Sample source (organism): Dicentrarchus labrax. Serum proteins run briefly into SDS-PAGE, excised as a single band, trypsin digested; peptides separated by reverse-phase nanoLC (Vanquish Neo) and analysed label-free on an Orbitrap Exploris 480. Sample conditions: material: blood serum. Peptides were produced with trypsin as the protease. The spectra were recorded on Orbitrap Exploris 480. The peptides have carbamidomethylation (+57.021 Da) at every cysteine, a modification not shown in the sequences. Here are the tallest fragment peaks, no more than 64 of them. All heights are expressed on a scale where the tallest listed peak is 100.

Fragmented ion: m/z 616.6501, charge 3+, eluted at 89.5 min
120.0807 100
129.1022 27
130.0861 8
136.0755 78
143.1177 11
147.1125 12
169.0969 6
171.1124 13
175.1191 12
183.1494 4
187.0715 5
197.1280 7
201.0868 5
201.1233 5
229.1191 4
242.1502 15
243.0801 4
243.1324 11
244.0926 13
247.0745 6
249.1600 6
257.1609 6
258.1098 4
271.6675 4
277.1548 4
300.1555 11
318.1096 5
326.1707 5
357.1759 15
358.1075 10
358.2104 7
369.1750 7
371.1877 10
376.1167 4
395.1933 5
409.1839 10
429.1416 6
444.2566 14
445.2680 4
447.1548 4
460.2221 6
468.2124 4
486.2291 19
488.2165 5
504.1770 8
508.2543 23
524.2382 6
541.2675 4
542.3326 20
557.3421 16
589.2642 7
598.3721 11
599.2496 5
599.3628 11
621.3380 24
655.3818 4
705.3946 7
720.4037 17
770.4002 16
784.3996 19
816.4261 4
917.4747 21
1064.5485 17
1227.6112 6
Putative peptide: KGQEVLDFFYLVM(+15.99)SR 99%
Mass error: -0.2 ppm
Share of listed intensity explained: 55%
Bonds covered: 8 of 14
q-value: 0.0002
Precursor neutral mass: 1846.928 Da
Order not fixed by the main ion series: K1-L6, M13-S14
Peak assignments: 175.1191 = y1, 409.1839 = y3, 508.2543 = y4, 621.3380 = y5, 784.3996 = y6, 655.3818 = b6, 770.4002 = b7, 917.4747 = b8, 1064.5485 = b9, 1227.6112 = b10, 444.2566 = y4-CH4SO, 557.3421 = y5-CH4SO, 720.4037 = y6-CH4SO, 169.0969 = b2-NH3, 201.1233 = EV-CO internal, 229.1191 = EV internal, 249.1600 = YL-CO internal, 258.1098 = QE internal, 277.1548 = YL internal, 357.1759 = QEV internal, 120.0807 = imm(F), 136.0755 = imm(Y)